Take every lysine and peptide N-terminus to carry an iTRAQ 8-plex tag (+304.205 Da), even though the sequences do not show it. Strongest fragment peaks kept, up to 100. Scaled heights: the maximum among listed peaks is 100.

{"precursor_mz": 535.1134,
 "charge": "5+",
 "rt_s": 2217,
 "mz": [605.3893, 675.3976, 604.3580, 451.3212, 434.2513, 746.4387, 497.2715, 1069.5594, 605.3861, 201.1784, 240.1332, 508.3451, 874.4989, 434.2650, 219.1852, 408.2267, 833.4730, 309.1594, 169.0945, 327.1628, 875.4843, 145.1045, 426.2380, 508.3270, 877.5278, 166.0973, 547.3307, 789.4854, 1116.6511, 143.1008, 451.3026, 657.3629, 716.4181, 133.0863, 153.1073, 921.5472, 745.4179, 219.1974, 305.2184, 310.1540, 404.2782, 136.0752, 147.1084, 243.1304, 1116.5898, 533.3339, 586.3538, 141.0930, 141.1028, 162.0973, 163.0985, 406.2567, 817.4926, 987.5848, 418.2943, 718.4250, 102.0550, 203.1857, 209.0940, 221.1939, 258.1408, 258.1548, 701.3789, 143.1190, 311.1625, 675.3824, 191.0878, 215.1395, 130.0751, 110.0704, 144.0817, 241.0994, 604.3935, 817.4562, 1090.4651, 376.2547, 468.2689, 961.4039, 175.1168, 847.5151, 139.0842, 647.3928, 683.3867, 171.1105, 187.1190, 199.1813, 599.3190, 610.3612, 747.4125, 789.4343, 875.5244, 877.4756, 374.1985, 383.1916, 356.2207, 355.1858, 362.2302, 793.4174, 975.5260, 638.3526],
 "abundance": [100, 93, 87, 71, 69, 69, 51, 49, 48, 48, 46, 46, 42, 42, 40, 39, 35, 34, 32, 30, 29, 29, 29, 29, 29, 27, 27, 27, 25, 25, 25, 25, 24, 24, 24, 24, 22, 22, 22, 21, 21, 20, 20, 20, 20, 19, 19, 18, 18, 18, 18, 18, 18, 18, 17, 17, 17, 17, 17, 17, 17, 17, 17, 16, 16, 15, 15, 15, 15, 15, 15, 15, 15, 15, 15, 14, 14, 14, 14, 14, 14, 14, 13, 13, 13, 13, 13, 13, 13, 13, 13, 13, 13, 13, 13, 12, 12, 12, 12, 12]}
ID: ELGAAAGIEVPAASVAIIEPGK
Confidence: 99%
Competing matches: n/a
Chemical formula: C106[13C]14H203N29[15N]2O36
Error: -4.2 ppm
Matched intensity: 34%
Protein match: Large ribosomal subunit protein eL8 (rpl7ae, A0A097QVG5)
Location: 85-106
Measured neutral mass: 2670.531 Da
Order not fixed by the main ion series: E9-I17, I18-E19
Labelled peaks:
  451.32 y1
  508.35 y2
  605.39 y3
  847.52 y5
  434.25 b1
  547.33 b2
  604.36 b3
  675.40 b4
  746.44 b5
  817.46 b6
  874.50 b7
  987.58 b8
  716.42 y4-H2O
  586.35 b3-H2O
  406.26 a1
  240.13 int(PAA)
  327.16 int(PAAS)
  497.27 int(PAASVA)
  102.06 E immonium

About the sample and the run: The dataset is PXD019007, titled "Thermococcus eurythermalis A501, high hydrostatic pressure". Sample source (organism): Thermococcus eurythermalis. Sample details: strain: A501; material: cells; medium: Thermococcales rich medium; genome: CP008887-CP008888. Digestion enzyme: trypsin. Instrument for these spectra: TripleTOF 5600.